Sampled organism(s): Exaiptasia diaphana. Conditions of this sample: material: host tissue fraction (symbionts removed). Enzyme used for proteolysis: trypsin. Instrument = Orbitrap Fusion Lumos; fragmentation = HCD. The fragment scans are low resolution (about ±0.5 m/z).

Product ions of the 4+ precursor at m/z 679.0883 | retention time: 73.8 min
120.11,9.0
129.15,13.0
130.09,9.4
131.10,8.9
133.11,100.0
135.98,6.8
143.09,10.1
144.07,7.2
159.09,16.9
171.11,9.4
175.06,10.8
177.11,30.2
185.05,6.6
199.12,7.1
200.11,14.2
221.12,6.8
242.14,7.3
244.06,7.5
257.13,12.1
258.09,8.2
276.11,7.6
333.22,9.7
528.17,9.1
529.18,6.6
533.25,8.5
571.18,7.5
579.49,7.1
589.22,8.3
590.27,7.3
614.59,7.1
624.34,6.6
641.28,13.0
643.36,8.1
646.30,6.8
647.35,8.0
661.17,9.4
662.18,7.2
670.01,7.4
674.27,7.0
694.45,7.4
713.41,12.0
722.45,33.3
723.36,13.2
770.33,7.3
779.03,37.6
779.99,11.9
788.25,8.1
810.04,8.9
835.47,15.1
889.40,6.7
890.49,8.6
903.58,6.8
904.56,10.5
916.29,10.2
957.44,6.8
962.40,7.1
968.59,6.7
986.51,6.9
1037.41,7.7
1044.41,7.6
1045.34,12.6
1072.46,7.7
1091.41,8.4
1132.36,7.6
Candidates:
1) VAATNALC[Carbamidomethyl]DQLIGTGHSDAATIAEWK [99%]
Molecular formula: C116H185N33O40S
Theoretical neutral mass: 2712.3177 Da
Bonds covered: 14 of 25
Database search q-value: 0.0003
Residues the ladder does not order: V1-A2, T4-A6, C8-D9, G13-T14, G15-H16, S17-D18, A19-T21, A23-E24, W25-K26
Interpreted peaks:
y15++	779.03
y14++	722.45
W immonium	159.09
y16++	835.47
y1-H2O+	129.15
b7+	641.28
y14-H2O++	713.41
b9+	916.29
a2+	143.09
y2+	333.22
b2+	171.11
b6+	528.17
y17-H2O++	890.49
y4+	533.25
y10+	1091.41
y12++	643.36
b10+	1044.41
b3+	242.14
y9-H2O+	986.51
y5+	646.30
y8+	889.40
b7-NH3+	624.34